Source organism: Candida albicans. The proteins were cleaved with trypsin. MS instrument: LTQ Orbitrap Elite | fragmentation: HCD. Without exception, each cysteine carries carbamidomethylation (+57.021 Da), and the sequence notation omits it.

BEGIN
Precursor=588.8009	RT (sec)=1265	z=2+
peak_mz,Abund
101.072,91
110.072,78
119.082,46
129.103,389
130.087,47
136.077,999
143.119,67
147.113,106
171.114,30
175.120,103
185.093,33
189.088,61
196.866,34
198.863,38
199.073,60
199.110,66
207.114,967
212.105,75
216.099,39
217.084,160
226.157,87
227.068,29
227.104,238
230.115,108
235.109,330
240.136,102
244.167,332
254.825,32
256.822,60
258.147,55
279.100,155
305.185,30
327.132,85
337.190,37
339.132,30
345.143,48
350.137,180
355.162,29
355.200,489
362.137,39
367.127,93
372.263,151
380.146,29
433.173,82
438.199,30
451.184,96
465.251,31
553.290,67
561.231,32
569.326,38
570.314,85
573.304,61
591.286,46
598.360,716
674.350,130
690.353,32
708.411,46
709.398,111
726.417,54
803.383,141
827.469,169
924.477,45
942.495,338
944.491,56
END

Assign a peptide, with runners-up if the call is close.
AYDTQPEKPK
ID confidence: very strong, 99%
Close rivals: none in contention

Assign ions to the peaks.
mz,ion
136.077,immonium Y
207.114,a2+
598.360,y5+
355.200,y6-NH3++
129.103,y1-H2O+
942.495,y8+
244.167,y2+
235.109,b2+
227.104,int(PE)
350.137,b3+
827.469,y7+
217.084,int(DT)
279.100,int(YD)
372.263,y3+
709.398,y6-NH3+
230.115,int(TQ)
147.113,y1+
240.136,int(EK-H2O)
451.184,b4+
101.072,immonium Q
226.157,y2-H2O+
327.132,int(DTQ-H2O)
433.173,b4-H2O+
212.105,int(TQ-H2O)
199.110,int(PE-CO)
189.088,int(DT-CO)
199.073,int(DT-H2O)
258.147,int(EK)
726.417,y6+
345.143,int(DTQ)
130.087,y1-NH3+
708.411,y6-H2O+
924.477,y8-H2O+
362.137,int(YDT-H2O)
561.231,b5-H2O+
355.162,int(QPE)
380.146,int(YDT)

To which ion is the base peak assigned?
The peak at m/z 136.077 belongs to immonium Y, i.e. the immonium ion of tyrosine.